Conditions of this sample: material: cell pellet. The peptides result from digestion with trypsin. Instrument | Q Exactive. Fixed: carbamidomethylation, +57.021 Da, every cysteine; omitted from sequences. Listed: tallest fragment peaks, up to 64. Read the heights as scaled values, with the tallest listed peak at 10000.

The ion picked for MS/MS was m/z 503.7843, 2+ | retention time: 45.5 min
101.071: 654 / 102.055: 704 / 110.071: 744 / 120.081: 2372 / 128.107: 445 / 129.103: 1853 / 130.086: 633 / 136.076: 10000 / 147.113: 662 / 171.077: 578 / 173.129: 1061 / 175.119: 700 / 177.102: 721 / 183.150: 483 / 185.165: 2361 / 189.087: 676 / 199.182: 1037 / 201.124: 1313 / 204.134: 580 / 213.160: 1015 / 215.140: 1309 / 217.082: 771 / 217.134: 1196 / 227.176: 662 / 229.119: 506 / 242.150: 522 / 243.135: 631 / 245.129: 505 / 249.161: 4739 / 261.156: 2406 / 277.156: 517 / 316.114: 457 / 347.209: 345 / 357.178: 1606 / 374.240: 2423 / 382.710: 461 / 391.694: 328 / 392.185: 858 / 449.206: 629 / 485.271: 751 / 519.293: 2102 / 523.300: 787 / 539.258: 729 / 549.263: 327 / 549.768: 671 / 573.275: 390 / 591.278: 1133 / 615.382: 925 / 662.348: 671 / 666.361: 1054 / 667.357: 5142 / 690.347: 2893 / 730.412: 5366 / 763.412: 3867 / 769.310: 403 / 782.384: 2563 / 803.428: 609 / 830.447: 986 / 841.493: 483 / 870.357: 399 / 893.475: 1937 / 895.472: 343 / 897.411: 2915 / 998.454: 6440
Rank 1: LYDIQLGGK - very strong
Bonds covered: 7 of 8
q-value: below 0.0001
Measured neutral mass: 1005.554 Da
Peak identities:
  147.11 y_1
  204.13 y_2
  261.16 y_3
  374.24 y_4
  615.38 y_6
  730.41 y_7
  893.48 y_8
  277.16 b_2
  392.19 b_3
  803.43 b_7
  129.10 y_1-H2O
  130.09 y_1-NH3
  485.27 y_5-NH3
  249.16 a_2
  357.18 internal-DIQ
  101.07 imm(Q)
  136.08 imm(Y)
Another precursor seems to contribute: KFADEVIIVTDDGSYGRK (4+), giving b_3 347.21, y_4 523.30, b_5 591.28, y_6 667.36, b_6 690.35, y_7 782.38, y_8 897.41, y_9 998.45